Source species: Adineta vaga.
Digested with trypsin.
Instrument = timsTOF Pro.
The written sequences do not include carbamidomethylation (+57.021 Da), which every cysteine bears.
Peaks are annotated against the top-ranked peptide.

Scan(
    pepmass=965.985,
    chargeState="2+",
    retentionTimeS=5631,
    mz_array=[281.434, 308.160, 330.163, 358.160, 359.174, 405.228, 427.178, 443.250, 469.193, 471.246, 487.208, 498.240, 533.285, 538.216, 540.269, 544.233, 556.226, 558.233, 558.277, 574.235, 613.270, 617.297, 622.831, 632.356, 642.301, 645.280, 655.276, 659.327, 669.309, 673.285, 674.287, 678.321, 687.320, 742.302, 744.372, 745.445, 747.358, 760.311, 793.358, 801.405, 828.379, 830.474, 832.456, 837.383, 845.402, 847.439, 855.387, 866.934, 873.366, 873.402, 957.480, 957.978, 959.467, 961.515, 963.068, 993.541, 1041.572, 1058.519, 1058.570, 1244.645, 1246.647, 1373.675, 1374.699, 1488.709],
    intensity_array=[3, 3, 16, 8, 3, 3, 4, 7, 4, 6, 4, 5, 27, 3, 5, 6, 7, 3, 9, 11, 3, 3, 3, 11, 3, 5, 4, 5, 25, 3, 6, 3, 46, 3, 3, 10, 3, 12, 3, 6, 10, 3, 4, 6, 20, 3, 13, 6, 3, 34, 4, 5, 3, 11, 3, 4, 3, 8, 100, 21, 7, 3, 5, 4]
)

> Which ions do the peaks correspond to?
405.228,y(3) +VMR
533.285,y(4) +Q
632.356,y(5) +V
745.445,y(6) +L
961.515,y(8) +SE
1058.570,y(9) +P
1244.645,y(10) +W
622.831,y(10)(2+)
1373.675,y(11) +E
1488.709,y(12) +D
801.405,y(13)(2+) +L
330.163,b(3) +SLE
443.250,b(4) +L
558.277,b(5) +D
687.320,b(6) +E
873.402,b(7) +W
540.269,b(5)-18
669.309,b(6)-18
855.387,b(7)-18
659.327,a(6)
845.402,a(7)
957.480,prec-17(2+)
358.160,int. ELD
359.174,int. QVM
471.246,int. LELD
487.208,int. ELDE
957.978,prec-17(2+) 13C

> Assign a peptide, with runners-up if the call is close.
SLELDEWPSELVQVMR - confident

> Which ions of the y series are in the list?
y3, y4, y5, y6, y8, y9, y10, y11, y12 and y13.

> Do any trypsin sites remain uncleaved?
Missed cleavages: none.

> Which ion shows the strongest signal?
At m/z 1058.570 the ion is y(9), which denotes the last 9 residues (PSELVQVMR), charge 1+.